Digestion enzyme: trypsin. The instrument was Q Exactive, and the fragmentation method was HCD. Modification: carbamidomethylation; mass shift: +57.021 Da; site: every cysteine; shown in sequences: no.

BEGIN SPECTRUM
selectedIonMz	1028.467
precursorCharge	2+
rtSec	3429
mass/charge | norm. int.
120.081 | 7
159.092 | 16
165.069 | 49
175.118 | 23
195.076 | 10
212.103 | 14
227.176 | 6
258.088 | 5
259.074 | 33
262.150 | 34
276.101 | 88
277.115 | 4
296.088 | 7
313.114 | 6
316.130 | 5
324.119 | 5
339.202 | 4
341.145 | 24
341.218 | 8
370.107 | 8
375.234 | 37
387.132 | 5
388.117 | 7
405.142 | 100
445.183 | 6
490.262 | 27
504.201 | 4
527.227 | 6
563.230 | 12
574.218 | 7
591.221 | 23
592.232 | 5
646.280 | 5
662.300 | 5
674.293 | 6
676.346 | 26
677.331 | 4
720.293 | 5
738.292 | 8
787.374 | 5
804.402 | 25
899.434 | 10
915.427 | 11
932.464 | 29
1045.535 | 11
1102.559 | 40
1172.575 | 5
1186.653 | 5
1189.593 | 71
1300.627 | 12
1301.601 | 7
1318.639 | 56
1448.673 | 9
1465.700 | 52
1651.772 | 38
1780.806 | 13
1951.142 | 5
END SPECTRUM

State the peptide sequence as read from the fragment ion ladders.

The uncharged mass of the precursor at m/z 1028.467 (2+) is 2054.919 Da.

Series: y; read from: C-terminus; start: water plus a proton (19.018):
y1 175.118: +156.100 = R
y2 262.150: +87.032 = S
y3 375.234: +113.084 = L/I
y4 490.262: +115.028 = D
y5 676.346: +186.084 = W
y6 804.402: +128.056 = Q
y7 932.464: +128.062 = Q
y8 1045.535: +113.071 = L/I
y9 1102.559: +57.024 = G
y10 1189.593: +87.034 = S
y11 1318.639: +129.046 = E
y12 1465.700: +147.061 = F
y13 1651.772: +186.072 = W
y14 1780.806: +129.034 = E
What is left from the last y ion to MH+: 275.12 = tentatively F + Q, or K + M(+15.99), order unknown

b ladder, starting at 1.007 for a proton, read from the N-terminus:
b2 276.101: +275.094 = tentatively M(+15.99) + Q, order unknown
b3 405.142: +129.041 = E
b4 591.221: +186.079 = W
b5 738.292: +147.071 = F

Sequence with mass gaps: <275.094>EWFESGLQQWDLSR. I and L are not distinguished.

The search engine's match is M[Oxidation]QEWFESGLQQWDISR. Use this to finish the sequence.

275.094 Da is M[Oxidation]Q, whose residues add up to 275.094.
Its calculated mass is 2054.916 Da, and the precursor gives 2054.919.

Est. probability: 0.99
Identified fragments:
175.118: y1
262.150: y2
375.234: y3
490.262: y4
676.346: y5
804.402: y6
932.464: y7
1045.535: y8
1102.559: y9
1189.593: y10
1318.639: y11
1465.700: y12
1651.772: y13
1780.806: y14
276.101: b2
405.142: b3
591.221: b4
738.292: b5
787.374: y6-17
915.427: y7-17
1172.575: y10-17
1300.627: y11-18
1301.601: y11-17
1448.673: y12-17
212.103: b2-64
258.088: b2-18
259.074: b2-17
341.145: b3-64
387.132: b3-18
388.117: b3-17
527.227: b4-64
674.293: b5-64
563.230: a4
316.130: int. EW
120.081: immonium F
159.092: immonium W